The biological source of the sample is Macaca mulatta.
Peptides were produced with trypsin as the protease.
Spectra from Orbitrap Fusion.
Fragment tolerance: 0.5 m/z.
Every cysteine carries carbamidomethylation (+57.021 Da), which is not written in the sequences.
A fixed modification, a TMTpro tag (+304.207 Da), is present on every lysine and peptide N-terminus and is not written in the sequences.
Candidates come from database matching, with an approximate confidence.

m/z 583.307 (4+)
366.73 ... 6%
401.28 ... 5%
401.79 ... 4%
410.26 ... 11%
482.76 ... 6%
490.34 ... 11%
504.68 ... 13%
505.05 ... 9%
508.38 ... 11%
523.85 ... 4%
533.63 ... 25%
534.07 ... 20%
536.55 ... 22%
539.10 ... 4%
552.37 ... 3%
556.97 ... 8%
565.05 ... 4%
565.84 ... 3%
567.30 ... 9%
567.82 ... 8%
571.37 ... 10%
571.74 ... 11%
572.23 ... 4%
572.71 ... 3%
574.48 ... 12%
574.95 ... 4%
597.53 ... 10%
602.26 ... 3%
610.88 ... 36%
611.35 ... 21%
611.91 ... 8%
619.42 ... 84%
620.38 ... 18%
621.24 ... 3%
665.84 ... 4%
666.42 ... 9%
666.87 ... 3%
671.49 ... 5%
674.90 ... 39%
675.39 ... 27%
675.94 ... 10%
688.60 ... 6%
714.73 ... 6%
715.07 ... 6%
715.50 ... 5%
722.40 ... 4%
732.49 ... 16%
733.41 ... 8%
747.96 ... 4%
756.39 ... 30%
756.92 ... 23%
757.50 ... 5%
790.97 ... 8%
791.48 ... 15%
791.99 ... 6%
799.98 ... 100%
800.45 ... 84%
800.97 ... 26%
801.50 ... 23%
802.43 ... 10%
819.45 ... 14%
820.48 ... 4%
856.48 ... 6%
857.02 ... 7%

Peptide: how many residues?
A total of 17 residues.

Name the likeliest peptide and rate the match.
ANEISYQSSSTEERRLR - almost certain

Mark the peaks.
523.85 y8++ | 567.30 y9++ | 610.88 y10++ | 674.90 y11++ | 756.39 y12++ | 799.98 y13++ | 856.48 y14++ | 490.34 b2 | 619.42 b3 | 732.49 b4 | 819.45 b5 | 620.38 b3 isotope | 733.41 b4 isotope | 820.48 b5 isotope